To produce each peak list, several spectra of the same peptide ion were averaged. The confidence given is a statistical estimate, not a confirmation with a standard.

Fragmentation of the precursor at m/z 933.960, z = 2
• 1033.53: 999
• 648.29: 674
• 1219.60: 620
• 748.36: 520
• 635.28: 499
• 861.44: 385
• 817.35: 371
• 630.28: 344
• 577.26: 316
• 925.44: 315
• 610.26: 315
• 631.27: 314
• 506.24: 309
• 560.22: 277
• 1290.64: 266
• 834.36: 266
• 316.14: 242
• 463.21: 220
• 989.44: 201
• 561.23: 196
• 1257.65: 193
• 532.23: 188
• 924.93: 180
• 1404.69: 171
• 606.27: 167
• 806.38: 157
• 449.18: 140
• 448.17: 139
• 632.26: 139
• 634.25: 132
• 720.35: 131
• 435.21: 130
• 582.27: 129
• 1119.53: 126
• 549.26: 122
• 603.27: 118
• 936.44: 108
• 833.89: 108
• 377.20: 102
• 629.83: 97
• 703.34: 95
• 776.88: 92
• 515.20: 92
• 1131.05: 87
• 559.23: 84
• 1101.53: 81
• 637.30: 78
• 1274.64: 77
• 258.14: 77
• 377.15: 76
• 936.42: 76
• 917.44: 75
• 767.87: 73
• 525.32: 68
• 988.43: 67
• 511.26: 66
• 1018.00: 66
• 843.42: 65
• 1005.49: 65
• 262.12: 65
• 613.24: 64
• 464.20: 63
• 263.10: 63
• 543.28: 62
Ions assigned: 377.20 -> y(3) +TEK; 506.24 -> y(4) +E; 635.28 -> y(5) +E; 748.36 -> y(6) +I; 861.44 -> y(7) +L; 1033.53 -> y(9) +TA; 1219.60 -> y(10) +W; 1290.64 -> y(11) +A; 1404.69 -> y(12) +N; 833.89 -> y(14)++ +DF; 316.14 -> b(3) +SLD; 463.21 -> b(4) +F; 577.26 -> b(5) +N; 648.29 -> b(6) +A; 834.36 -> b(7) +W; 1119.53 -> b(10) +TAL; 258.14 -> y(2)-H2O; 843.42 -> y(7)-H2O; 637.30 -> y(11)-NH3++; 767.87 -> y(13)-NH3++; 560.22 -> b(5)-NH3; 630.28 -> b(6)-H2O; 631.27 -> b(6)-NH3; 817.35 -> b(7)-NH3; 988.43 -> b(9)-H2O; 989.44 -> b(9)-NH3; 1101.53 -> b(10)-H2O; 549.26 -> a(5); 806.38 -> a(7); 924.93 -> precursor-H2O++; 925.44 -> precursor-NH3++; 262.12 -> int FN; 263.10 -> int DF; 377.15 -> int DFN; 448.17 -> int DFNA; 561.23 -> b(5)-NH3 iso1
Hits:
1. SLDFNAWTALIEETEK - very strong, 99%
Matched intensity: 74% | Bond coverage: 11 of 15 | Stretches of unproven order: S1-L2, T8-A9, T14-K16

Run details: The sample was sourced from Zea mays. Peptides were fragmented with CID.